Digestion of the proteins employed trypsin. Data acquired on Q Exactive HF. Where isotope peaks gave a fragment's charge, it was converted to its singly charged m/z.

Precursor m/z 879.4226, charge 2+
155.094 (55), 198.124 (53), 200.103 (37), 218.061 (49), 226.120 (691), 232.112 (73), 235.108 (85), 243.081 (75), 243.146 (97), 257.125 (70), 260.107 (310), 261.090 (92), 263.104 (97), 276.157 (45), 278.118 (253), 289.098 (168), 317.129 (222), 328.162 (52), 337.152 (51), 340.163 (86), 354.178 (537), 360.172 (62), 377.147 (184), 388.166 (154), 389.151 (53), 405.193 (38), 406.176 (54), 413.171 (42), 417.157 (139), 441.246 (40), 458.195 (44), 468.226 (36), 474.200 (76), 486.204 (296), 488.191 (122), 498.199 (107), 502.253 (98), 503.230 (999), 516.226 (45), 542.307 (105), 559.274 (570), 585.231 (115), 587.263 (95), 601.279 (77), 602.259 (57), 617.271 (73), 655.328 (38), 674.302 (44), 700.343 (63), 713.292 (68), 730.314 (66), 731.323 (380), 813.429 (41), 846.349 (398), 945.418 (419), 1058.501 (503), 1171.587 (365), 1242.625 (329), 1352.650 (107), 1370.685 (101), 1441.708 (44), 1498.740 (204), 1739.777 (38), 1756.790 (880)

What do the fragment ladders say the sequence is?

The 2+ precursor at m/z 879.4226 corresponds to a neutral mass of 1756.831 Da.

Start at 19.018 (water plus a proton) and follow the y series from the C-terminus:
y2 276.157: +257.139 = possibly E + K, or R + T
y4 502.253: +226.096 = possibly E + P
y5 559.274: +57.021 = G
y6 674.302: +115.028 = D
y7 731.323: +57.021 = G
y8 846.349: +115.026 = D
y9 945.418: +99.069 = V
y10 1058.501: +113.083 = L/I
y11 1171.587: +113.086 = L/I
y12 1242.625: +71.038 = A
y13 1370.685: +128.060 = Q
y 1498.740: +128.055 = possibly Q, or A + G
MH+ - last y ion: 259.10 = possibly C(+57.02) + V, or M + Q

The b series is read from the N-terminus and starts from a proton (1.007):
b2 260.107: +259.100 = possibly C(+57.02) + V, or M + Q
b3 317.129: +57.022 = G
b4 388.166: +71.037 = A
b5 516.226: +128.060 = Q
b6 587.263: +71.037 = A
b7 700.343: +113.080 = L/I
b8 813.429: +113.086 = L/I

So far the sequence reads [259.100]GAQALLVDGDG[226.096][257.139], with masses in place of the unread parts. L is written for L/I.

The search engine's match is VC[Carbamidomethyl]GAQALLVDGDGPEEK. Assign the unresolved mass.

Gap 259.100 -> VC[Carbamidomethyl] (259.099)
Gap 226.096 -> PE (226.095)
Gap 257.139 -> EK (257.138)
Whole peptide: calculated 1756.830 Da, measured 1756.831.

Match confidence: 99%
Ion assignments:
mz,ion
200.103,int. AQ
218.061,int. C[Carbamidomethyl]G
232.112,a2
257.125,int. GAQ
260.107,b2
276.157,y2
289.098,int. C[Carbamidomethyl]GA
317.129,b3
328.162,int. GAQA
360.172,a4
388.166,b4
413.171,int. GPEE
417.157,int. C[Carbamidomethyl]GAQ
502.253,y4
516.226,b5
559.274,y5
587.263,b6
674.302,y6
700.343,b7
731.323,y7
813.429,b8
846.349,y8
945.418,y9
1058.501,y10
1171.587,y11
1242.625,y12
1370.685,y13
1498.740,y15